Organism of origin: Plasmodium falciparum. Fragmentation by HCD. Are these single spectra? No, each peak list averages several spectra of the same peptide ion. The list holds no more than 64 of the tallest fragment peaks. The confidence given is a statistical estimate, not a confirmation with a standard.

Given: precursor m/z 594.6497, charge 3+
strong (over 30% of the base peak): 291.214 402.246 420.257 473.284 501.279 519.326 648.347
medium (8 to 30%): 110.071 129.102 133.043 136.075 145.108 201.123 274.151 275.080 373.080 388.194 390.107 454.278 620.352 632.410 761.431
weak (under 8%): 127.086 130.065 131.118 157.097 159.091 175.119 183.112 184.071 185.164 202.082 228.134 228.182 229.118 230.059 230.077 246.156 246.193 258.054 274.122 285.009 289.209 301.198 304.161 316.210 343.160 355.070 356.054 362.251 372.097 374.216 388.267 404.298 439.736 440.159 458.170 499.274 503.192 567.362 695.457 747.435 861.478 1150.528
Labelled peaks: y1 (291.21), b3 (501.28), y2 (420.26), b4 (648.35), y3 (519.33), a3 (473.28), y2-H2O (402.25), b2 (388.19), Imm-C(cam) (133.04), C(+57.02)ND internal (390.11), tag ion (145.11), a4 (620.35), b5 (761.43), y4 (632.41), C(+57.02)N internal (275.08), b1 (274.15), DL-CO internal (201.12), ND internal (230.08), DL internal (229.12), a1 (246.16), IC(+57.02) internal (274.12), y5 (747.44), NDL internal (343.16), IC(+57.02)ND internal (503.19), ND-CO internal (202.08), b8 (1150.53), NL internal (228.13), y6 (861.48)
Leading candidate: (+144.10)-ENLFIC(+57.02)NDLVEK(+144.10) (prob. 99%)
Modified residues: an iTRAQ 4-plex tag on the N-terminus, carbamidomethylation on C6 and an iTRAQ 4-plex tag on K12
Matched intensity: 76%
Residues whose order the peaks leave open: none